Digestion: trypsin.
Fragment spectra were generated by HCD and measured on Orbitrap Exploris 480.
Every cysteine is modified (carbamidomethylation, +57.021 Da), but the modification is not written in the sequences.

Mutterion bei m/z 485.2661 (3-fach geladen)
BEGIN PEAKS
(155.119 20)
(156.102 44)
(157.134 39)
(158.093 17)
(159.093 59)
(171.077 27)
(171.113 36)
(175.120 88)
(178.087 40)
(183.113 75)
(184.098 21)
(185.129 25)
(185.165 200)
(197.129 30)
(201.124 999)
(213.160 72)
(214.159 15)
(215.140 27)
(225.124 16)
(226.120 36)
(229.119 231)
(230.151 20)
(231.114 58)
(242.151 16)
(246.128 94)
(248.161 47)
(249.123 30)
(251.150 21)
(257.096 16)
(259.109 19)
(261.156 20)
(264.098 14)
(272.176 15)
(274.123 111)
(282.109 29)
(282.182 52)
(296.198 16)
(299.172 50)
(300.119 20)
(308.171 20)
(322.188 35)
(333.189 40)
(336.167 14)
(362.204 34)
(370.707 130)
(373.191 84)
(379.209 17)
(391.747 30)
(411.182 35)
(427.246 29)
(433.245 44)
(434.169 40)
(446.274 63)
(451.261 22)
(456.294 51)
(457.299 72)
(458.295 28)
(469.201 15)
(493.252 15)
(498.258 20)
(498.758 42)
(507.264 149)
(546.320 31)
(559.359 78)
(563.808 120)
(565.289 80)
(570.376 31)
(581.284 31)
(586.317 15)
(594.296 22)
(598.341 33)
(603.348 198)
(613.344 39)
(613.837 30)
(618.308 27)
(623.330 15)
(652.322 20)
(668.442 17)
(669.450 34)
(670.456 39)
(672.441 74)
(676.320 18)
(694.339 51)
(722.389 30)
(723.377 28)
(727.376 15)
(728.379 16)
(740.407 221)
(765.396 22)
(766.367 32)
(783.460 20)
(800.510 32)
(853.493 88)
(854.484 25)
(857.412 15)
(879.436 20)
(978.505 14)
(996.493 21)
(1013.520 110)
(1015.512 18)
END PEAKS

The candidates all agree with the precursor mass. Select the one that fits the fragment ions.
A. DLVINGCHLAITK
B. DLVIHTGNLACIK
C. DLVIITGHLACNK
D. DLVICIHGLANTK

Choose D, DLVICIHGLANTK. Count the b and y ions that match: 6 for A, 5 for B, 6 for C and 14 for D.

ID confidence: very strong
Assigned peaks:
201.12  a2
229.12  b2
740.41  y7
185.17  int. LV-CO
603.35  y6
507.26  y9++
370.71  y7++
563.81  y10++
274.12  int. IC
1013.52  y9
246.13  int. IC-CO
853.49  y8
373.19  int. VIC
213.16  int. LV
248.16  y2
433.25  y4
613.34  y11++
157.13  int. LA-CO
411.18  int. CIH
362.20  y3
546.32  y5
427.25  y8++
723.38  y7-NH3
185.13  int. LA
251.15  int. IH
996.49  y9-NH3
308.17  int. IHG
230.15  y2-H2O
498.26  y9-H2O++
379.21  int. HGLA
242.15  int. GLA
586.32  y6-NH3
Likely co-fragmented peptide: GLQLILGTR [z=2] - b2 171.11, y1 175.12, b3 299.17, y3 333.19, y4 446.27, y5 559.36, y6 672.44